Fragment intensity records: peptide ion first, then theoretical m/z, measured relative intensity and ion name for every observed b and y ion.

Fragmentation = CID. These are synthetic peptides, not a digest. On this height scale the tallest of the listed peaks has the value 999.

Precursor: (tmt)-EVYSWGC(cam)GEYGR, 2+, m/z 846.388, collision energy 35
359.213(989) (b1+)
395.204(659) (y3+)
458.281(779) (b2+)
524.246(30) (y4+)
581.268(200) (y5+)
621.345(829) (b3+)
667.285(10) (y11++)
708.377(739) (b4+)
741.298(320) (y6+)
798.320(769) (y7+)
894.456(370) (b5+)
951.477(290) (b6+)
984.399(639) (y8+)
1071.431(969) (y9+)
1111.508(270) (b7+)
1168.529(90) (b8+)
1234.495(999) (y10+)
1297.572(759) (b9+)
1333.563(729) (y11+)
1460.635(110) (b10+)
1517.657(190) (b11+)

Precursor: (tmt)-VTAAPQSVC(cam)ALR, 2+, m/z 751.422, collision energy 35
329.239(270) (b1+)
359.240(20) (y3+)
430.286(210) (b2+)
465.745(10) (y8++)
501.323(390) (b3+)
519.271(50) (y4+)
572.361(749) (b4+)
618.339(40) (y5+)
669.413(20) (b5+)
797.472(70) (b6+)
833.430(20) (y7+)
884.504(60) (b7+)
930.483(999) (y8+)
983.572(130) (b8+)
1001.520(400) (y9+)
1072.557(270) (y10+)
1143.603(50) (b9+)
1173.604(849) (y11+)
1214.640(80) (b10+)
1327.724(120) (b11+)

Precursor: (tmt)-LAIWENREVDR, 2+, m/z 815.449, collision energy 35
343.254(70) (b1+)
389.214(60) (y3+)
414.291(130) (b2+)
518.257(40) (y4+)
527.375(150) (b3+)
556.824(30) (b7++)
608.807(10) (y9++)
621.346(40) (b8++)
644.326(40) (y10++)
670.880(90) (b9++)
674.358(20) (y5+)
713.455(90) (b4+)
728.393(999) (b10++)
788.401(100) (y6+)
842.497(250) (b5+)
956.540(40) (b6+)
1103.523(20) (y8+)
1112.641(40) (b7+)
1216.607(10) (y9+)
1241.684(120) (b8+)
1287.644(20) (y10+)
1340.752(20) (b9+)
1455.779(929) (b10+)

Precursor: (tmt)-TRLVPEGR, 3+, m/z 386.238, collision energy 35
175.119(100) (y1+)
229.622(140) (y4++)
232.140(500) (y2+)
244.163(190) (b2++)
300.705(70) (b3++)
331.218(20) (b1+)
335.698(10) (y6++)
350.239(160) (b4++)
361.183(60) (y3+)
398.766(70) (b5++)
413.748(10) (y7++)
458.236(360) (y4+)
463.287(999) (b6++)
491.798(170) (b7++)
557.304(40) (y5+)
670.388(50) (y6+)
699.471(20) (b4+)

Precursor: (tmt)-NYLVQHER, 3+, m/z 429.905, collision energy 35
175.119(140) (y1+)
221.114(110) (y3++)
285.143(50) (y4++)
304.162(170) (y2+)
334.677(170) (y5++)
344.213(90) (b1+)
391.219(90) (y6++)
441.220(619) (y3+)
472.751(20) (y7++)
492.777(120) (b6++)
507.276(899) (b2+)
557.298(200) (b7++)
569.279(969) (y4+)
620.361(999) (b3+)
668.347(380) (y5+)
719.429(310) (b4+)
847.488(100) (b5+)

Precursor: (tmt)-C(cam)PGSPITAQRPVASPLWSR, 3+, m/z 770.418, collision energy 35
390.201(140) (b1+)
506.782(10) (y9++)
544.275(20) (b3+)
584.833(10) (y10++)
631.307(90) (b4+)
649.348(120) (b10++)
658.367(40) (y5+)
684.381(20) (y12++)
697.874(30) (b11++)
728.360(40) (b5+)
734.905(50) (y13++)
745.399(40) (y6+)
747.408(30) (b12++)
782.927(20) (b13++)
791.447(10) (y14++)
816.436(40) (y7+)
826.443(70) (b14++)
839.973(90) (y15++)
841.444(60) (b6+)
874.969(30) (b15++)
883.489(20) (y16++)
912.000(30) (y17++)
915.505(20) (y8+)
931.511(200) (b16++)
942.492(50) (b7+)
960.526(999) (y18++)
1012.557(290) (y9+)
1013.529(150) (b8+)
1024.551(80) (b17++)
1068.067(100) (b18++)
1141.587(20) (b9+)

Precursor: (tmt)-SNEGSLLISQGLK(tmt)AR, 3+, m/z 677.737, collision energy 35
317.202(64) (b1+)
387.263(97) (y5++)
431.245(97) (b2+)
451.293(64) (y6++)
494.809(193) (y7++)
551.351(258) (y8++)
560.288(322) (b3+)
603.414(97) (y3+)
607.893(226) (y9++)
617.309(161) (b4+)
664.435(129) (y10++)
704.341(451) (b5+)
707.951(97) (y11++)
716.498(97) (y4+)
736.462(677) (y12++)
773.519(419) (y5+)
800.983(193) (y13++)
817.425(967) (b6+)
858.004(419) (y14++)
893.527(483) (b13++)
901.578(806) (y6+)
929.046(806) (b14++)
930.509(999) (b7+)
988.610(709) (y7+)
1043.593(226) (b8+)
1101.694(290) (y8+)
1130.625(64) (b9+)
1214.778(97) (y9+)
1258.684(32) (b10+)
1315.706(32) (b11+)

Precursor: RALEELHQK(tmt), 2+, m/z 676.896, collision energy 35
228.146(20) (b2+)
341.230(50) (b3+)
376.276(519) (y1+)
377.742(110) (y4++)
425.233(20) (b7++)
442.264(100) (y5++)
470.272(80) (b4+)
489.262(30) (b8++)
504.334(629) (y2+)
506.785(100) (y6++)
563.327(190) (y7++)
598.845(599) (y8++)
599.315(210) (b5+)
641.393(999) (y3+)
712.399(30) (b6+)
754.477(260) (y4+)
849.458(140) (b7+)
883.520(240) (y5+)
977.516(160) (b8+)
1012.562(150) (y6+)
1125.646(20) (y7+)
1196.684(70) (y8+)

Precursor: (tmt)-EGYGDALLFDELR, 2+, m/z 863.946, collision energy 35
288.203(170) (y2+)
359.213(100) (b1+)
416.234(60) (b2+)
417.246(280) (y3+)
532.273(40) (y4+)
579.298(100) (b3+)
636.319(40) (b4+)
679.341(110) (y5+)
751.346(999) (b5+)
792.425(90) (y6+)
822.383(200) (b6+)
905.509(60) (y7+)
935.467(300) (b7+)
976.546(899) (y8+)
1048.551(240) (b8+)
1091.573(40) (y9+)
1148.595(140) (y10+)
1195.620(90) (b9+)
1310.647(410) (b10+)
1311.658(240) (y11+)
1368.679(170) (y12+)
1439.689(200) (b11+)
1552.773(60) (b12+)

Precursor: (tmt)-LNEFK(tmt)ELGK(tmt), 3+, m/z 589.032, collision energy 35
188.642(25) (y1++)
343.254(212) (b1+)
376.276(87) (y1+)
433.297(462) (y2+)
457.297(162) (b2+)
516.845(237) (y5++)
545.837(400) (b5++)
546.381(537) (y3+)
590.379(12) (y6++)
610.358(924) (b6++)
654.900(175) (y7++)
666.900(437) (b7++)
675.424(312) (y4+)
695.411(187) (b8++)
711.922(999) (y8++)
733.408(100) (b4+)
1032.682(25) (y5+)
1090.666(12) (b5+)
1219.709(25) (b6+)
1332.793(12) (b7+)

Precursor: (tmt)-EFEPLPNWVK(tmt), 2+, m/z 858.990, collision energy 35
359.213(260) (b1+)
376.276(350) (y1+)
436.763(30) (y5++)
475.344(170) (y2+)
506.281(240) (b2+)
541.832(10) (y7++)
606.353(10) (y8++)
635.324(969) (b3+)
661.423(160) (y3+)
732.377(180) (b4+)
775.466(50) (y4+)
872.519(759) (y5+)
942.513(10) (b6+)
985.603(70) (y6+)
1056.556(120) (b7+)
1082.656(999) (y7+)
1211.699(90) (y8+)
1242.636(100) (b8+)
1341.704(180) (b9+)
1358.767(170) (y9+)